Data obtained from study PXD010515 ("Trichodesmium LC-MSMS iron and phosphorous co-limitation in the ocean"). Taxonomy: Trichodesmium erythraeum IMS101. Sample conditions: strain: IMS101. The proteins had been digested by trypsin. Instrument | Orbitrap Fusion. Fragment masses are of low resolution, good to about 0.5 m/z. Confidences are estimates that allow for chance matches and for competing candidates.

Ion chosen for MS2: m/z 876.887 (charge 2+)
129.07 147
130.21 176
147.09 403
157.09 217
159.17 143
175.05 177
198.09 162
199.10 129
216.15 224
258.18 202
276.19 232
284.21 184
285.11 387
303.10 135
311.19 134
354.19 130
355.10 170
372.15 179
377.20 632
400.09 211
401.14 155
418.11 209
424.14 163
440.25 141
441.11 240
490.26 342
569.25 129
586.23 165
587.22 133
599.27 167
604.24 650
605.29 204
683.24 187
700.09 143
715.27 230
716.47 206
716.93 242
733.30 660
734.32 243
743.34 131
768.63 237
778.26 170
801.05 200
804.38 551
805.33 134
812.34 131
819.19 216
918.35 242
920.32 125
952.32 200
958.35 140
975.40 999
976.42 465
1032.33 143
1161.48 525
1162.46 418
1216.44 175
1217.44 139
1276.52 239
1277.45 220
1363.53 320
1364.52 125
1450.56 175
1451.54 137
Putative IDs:
1. SSQSSDWGNAENLTEK	99%
Modifications: none | Bond coverage: 14 of 15 | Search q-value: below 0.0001 | From protein: 3'-5' exonuclease (Tery_1621, Q115C4) | Location: 136-151 | Order taken from the database: none
Peak annotations:
129.07 147 y1-18
130.21 176 none
147.09 403 y1
157.09 217 b2-18
159.17 143 W immonium
175.05 177 b2
198.09 162 none
199.10 129 none
216.15 224 none
258.18 202 y2-18
276.19 232 y2
284.21 184 none
285.11 387 b3-18
303.10 135 b3
311.19 134 none
354.19 130 none
355.10 170 none
372.15 179 b4-18
377.20 632 y3
400.09 211 none
401.14 155 none
418.11 209 none
424.14 163 none
440.25 141 none
441.11 240 none
490.26 342 y4
569.25 129 none
586.23 165 y5-18
587.22 133 none
599.27 167 none
604.24 650 y5
605.29 204 y5 iso1
683.24 187 none
700.09 143 none
715.27 230 y6-18
716.47 206 none
716.93 242 y13-18^2
733.30 660 y6
734.32 243 y6 iso1
743.34 131 none
768.63 237 none
778.26 170 b7
801.05 200 none
804.38 551 y7
805.33 134 y7 iso1
812.34 131 none
819.19 216 none
918.35 242 y8
920.32 125 none
952.32 200 none
958.35 140 y9-17
975.40 999 y9
976.42 465 y9 iso1
1032.33 143 none
1161.48 525 y10
1162.46 418 y10 iso1
1216.44 175 none
1217.44 139 none
1276.52 239 y11
1277.45 220 y11 iso1
1363.53 320 y12
1364.52 125 y12 iso1
1450.56 175 y13
1451.54 137 y13 iso1